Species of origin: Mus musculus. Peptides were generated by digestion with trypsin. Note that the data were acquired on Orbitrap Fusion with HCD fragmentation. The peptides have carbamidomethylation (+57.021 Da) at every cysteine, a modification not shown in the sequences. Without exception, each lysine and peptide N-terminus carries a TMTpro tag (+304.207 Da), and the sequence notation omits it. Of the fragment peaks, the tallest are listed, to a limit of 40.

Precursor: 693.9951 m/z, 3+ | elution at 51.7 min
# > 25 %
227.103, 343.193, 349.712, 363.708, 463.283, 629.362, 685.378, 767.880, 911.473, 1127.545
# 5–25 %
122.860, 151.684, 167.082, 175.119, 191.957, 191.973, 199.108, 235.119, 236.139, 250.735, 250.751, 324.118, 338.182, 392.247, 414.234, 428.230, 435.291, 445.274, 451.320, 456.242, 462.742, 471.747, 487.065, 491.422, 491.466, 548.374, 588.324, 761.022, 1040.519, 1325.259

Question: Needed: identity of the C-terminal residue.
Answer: Arginine, written R.

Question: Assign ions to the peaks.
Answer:
175.12	y1 +R
338.18	y2 +Y
588.32	y4 +HL
685.38	y5 +P
343.19	y5^2
911.47	y7 +PE
456.24	y7^2
1040.52	y8 +E
1127.55	y9 +S
392.25	b1 +S
463.28	b2 +A
445.27	b2-H2O
629.36	b4-H3PO4
435.29	a2
199.11	int. PE-CO
227.10	int. PE
235.12	int. PH

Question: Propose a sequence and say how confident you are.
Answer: SAPS[+79.9663]PESEPEPHLYR, probability 99%

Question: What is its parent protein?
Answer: Exophilin-5 (Exph5, Q0VAV2), residues 1747 to 1761.

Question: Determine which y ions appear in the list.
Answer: y1, y2, y4, y5, y7, y8 and y9.